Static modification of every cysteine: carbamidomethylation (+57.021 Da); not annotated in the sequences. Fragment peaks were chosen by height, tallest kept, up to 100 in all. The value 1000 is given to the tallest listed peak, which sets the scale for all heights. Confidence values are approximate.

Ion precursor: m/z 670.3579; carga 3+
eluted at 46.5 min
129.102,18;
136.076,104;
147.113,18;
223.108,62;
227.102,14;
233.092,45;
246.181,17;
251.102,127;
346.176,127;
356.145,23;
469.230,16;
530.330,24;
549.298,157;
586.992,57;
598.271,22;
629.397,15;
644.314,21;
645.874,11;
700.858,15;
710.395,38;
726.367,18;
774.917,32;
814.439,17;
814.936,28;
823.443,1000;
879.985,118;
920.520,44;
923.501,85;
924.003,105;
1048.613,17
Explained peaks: y(1) +K at 147.11, y(2) +V at 246.18, y(5) +GNI at 530.33, y(6) +V at 629.40, y(9) +GSF at 920.52, y(10) +K at 1048.61, y(12)++ +LE at 645.87, y(13)++ +E at 710.40, y(14)++ +E at 774.92, y(15)++ +P at 823.44, y(15)+++ at 549.30, y(16)++ +I at 879.99, y(16)+++ at 586.99, y(17)++ +S at 923.50, b(2) +YS at 251.10, y(1)-H2O at 129.10, y(15)-H2O++ at 814.44, y(15)-NH3++ at 814.94, b(2)-H2O at 233.09, b(3)-H2O at 346.18, a(2) at 223.11, int(PE) at 227.10, int(PEE) at 356.15, int(IPEE) at 469.23, int(PEELE) at 598.27, int(PEELEK) at 726.37, imm(Y) at 136.08, y(17)++ isotope at 924.00
Best match: YSIPEELEKGSFVGNIVK, 99%
Modified residues: none; Elemental formula: C92H145N21O29; Theoretical neutral mass: 2008.0517 Da; Precursor mass error: +0.1 ppm; Backbone bonds with an ion: 12 of 17; Residues whose order the peaks leave open: L7-E8, G10-F12, G14-I16

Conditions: Sample conditions: run type: standard. The peptide ions were fragmented by HCD. Source: synthetic peptides.